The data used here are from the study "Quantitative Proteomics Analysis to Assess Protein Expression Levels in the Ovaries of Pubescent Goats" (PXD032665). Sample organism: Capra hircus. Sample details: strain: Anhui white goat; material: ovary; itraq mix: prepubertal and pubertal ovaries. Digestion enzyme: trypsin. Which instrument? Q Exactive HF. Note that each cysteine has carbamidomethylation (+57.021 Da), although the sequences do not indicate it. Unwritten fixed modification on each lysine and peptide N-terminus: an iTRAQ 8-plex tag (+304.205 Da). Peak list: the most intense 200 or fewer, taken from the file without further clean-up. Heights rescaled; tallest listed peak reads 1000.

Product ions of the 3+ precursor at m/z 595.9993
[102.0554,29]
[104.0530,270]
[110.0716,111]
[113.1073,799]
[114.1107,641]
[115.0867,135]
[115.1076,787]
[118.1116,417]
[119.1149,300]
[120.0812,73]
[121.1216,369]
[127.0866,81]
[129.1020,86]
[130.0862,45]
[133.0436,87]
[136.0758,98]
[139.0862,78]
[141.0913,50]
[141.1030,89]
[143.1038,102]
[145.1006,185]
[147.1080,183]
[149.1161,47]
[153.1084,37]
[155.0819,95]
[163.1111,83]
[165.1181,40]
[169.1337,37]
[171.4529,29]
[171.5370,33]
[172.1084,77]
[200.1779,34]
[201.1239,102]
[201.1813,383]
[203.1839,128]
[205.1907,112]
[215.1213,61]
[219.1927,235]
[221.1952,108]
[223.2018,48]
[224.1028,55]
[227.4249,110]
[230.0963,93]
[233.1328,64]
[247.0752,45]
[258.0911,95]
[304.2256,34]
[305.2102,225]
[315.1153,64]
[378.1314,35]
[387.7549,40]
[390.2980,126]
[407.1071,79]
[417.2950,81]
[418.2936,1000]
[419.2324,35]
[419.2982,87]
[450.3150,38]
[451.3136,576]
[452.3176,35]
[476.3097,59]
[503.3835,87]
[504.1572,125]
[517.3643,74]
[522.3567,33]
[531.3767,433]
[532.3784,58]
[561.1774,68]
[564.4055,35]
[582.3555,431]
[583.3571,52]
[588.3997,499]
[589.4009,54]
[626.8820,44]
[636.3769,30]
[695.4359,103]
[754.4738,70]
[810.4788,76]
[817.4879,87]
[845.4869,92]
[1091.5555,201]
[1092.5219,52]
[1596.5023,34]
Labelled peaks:
  451.3136 y1
  582.3555 y2
  695.4359 y3
  810.4788 y4
  418.2936 b1
  531.3767 b2
  588.3997 b3
  845.4869 b5
  1091.5555 b7
  390.2980 a1
  503.3835 a2
  817.4879 a5
  127.0866 internal GP-CO
  155.0819 internal GP
  230.0963 internal PC-CO
  247.0752 internal MD
  258.0911 internal PC
  504.1572 internal PCMD
  104.0530 immonium M
  133.0436 immonium C(cam)
  305.2102 cleaved tag
  113.1073 reporter ion
  114.1107 reporter ion
  115.1076 reporter ion
  118.1116 reporter ion
  119.1149 reporter ion
  121.1216 reporter ion
  419.2982 b1 M+1
  452.3176 y1 M+1
  532.3784 b2 M+1
  583.3571 y2 M+1
  589.4009 b3 M+1
First choice: LLGPCMDIMK (99%)
Chemical formula: C64[13C]14H136N18[15N]2O20S3; Calculated mass: 1784.9812 Da; Explained intensity: 68%; Bond coverage: 8 of 9; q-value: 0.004; Measured neutral mass: 1784.976 Da; Order not fixed by the main ion series: P4-C5